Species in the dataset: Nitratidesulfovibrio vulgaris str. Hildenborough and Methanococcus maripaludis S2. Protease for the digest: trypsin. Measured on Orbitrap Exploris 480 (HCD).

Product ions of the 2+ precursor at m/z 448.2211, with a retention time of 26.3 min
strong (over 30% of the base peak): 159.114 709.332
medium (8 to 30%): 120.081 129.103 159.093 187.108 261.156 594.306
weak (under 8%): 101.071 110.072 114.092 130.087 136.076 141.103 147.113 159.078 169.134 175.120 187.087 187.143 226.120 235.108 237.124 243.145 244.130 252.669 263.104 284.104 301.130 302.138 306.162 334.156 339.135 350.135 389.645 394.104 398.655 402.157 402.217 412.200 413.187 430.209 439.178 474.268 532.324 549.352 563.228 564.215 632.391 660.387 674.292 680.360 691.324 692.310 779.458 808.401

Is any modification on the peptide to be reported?
Nope.

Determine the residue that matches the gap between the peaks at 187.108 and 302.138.
The match is aspartate (D): gap 115.030, residue mass 115.027.

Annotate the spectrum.
y(1) +K 147.113
y(2) +N 261.156
y(4) +FW 594.306
y(5) +D 709.332
y(6) +V 808.401
b(2) +SV 187.108
b(3) +D 302.138
y(1)-H2O 129.103
y(1)-NH3 130.087
y(2)-H2O 243.145
y(2)-NH3 244.130
y(3)-NH3 430.209
y(5)-H2O 691.324
y(5)-NH3 692.310
a(2) 159.114
int. DF-CO 235.108
int. DF 263.104
int. WN 301.130
int. FW-CO 306.162
int. FW 334.156
int. DFWN 563.228
Imm-F 120.081
Imm-W 159.093

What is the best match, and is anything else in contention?
SVDFWNK
Probability correct: 99%
Not ruled out: none

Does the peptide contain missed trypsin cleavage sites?
There are none.

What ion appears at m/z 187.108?
The ion observed at m/z 187.108 is b(2). It represents the first 2 residues (SV), charge 1+.

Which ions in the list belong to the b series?
b2 and b3.